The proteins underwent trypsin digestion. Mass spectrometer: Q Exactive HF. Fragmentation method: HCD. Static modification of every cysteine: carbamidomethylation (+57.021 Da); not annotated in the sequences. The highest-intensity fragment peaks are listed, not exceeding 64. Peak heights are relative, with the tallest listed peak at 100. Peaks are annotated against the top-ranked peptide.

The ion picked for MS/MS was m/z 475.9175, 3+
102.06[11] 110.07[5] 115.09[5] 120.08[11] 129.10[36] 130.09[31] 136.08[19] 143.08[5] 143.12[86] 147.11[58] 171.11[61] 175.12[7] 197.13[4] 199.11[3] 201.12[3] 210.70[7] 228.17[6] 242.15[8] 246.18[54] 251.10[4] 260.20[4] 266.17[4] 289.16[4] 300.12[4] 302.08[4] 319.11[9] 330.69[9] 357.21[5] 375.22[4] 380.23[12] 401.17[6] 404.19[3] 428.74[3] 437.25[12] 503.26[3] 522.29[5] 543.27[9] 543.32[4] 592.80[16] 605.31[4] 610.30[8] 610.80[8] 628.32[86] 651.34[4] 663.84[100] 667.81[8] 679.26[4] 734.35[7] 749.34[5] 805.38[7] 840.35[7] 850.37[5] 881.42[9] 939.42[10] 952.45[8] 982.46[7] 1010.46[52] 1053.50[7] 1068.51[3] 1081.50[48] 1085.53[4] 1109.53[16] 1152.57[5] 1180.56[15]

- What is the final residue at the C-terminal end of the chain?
  Lysine (K)

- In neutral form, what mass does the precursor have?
  (m/z − 1.00728) × 3 = 1424.731 Da.

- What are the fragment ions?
  imm E (102.06), int AA-CO (115.09), imm F (120.08), y1-H2O (129.10), y1-NH3 (130.09), imm Y (136.08), int AA (143.08), a2 (143.12), y1 (147.11), b2 (171.11), y2-H2O (228.17), b3 (242.15), y2 (246.18), b6 2+ (330.69), y3-H2O (357.21), y3 (375.22), y4 (522.29), y8 2+ (543.27), y9 2+ (592.80), y10 2+ (628.32), y5 (651.34), y11 2+ (663.84), y8-NH3 (1068.51), y8 (1085.53), a10 (1152.57), b10 (1180.56)

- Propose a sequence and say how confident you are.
  1. VAAVYRDEFEVK 0.99

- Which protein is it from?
  Amino acid ABC transporter substrate-binding protein (E6A55_31405, A0AAF1D4M0), residues 250 to 261 (not unique: other genes encoding it, 1).